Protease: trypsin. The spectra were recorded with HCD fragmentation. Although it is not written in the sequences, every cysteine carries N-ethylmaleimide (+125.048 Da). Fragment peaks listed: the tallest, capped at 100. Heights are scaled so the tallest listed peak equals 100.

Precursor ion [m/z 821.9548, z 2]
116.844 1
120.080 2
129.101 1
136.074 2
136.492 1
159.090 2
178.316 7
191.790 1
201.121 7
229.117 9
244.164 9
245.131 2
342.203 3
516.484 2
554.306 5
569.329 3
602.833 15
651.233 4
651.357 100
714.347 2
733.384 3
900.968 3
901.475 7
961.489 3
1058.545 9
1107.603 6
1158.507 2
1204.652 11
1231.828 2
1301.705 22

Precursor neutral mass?
Applying (m/z − 1.00728) × 2 yields 1641.895 Da.

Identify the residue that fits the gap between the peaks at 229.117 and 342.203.
They sit 113.086 apart, and that matches leucine or isoleucine (L/I) (residue mass 113.084).

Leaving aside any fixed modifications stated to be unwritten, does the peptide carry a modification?
Modifications to report: none.

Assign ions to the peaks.
y1-H2O at 129.10; a2 at 201.12; b2 at 229.12; y2 at 244.16; b3 at 342.20; y10^2+ at 554.31; y5 at 569.33; y11^2+ at 602.83; y12^2+ at 651.36; b9 at 961.49; y10 at 1107.60; y11 at 1204.65; y12 at 1301.71

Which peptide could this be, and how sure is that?
DLLPPPAQELPVEPK - 99%

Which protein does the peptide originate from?
RHTO0S08e04522g1_1 (RHTO0S_08e04522g, A0A061B749, Rhodotorula toruloides), residues 67 to 81 (not unique: other genes encoding it, 1).

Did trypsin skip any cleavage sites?
There are none.

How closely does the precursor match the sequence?
m/z calculated: 821.9562. Resulting error: -1.7 ppm.

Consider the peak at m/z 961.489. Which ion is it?
m/z 961.489 = b9; the first 9 residues (DLLPPPAQE), charge 1+.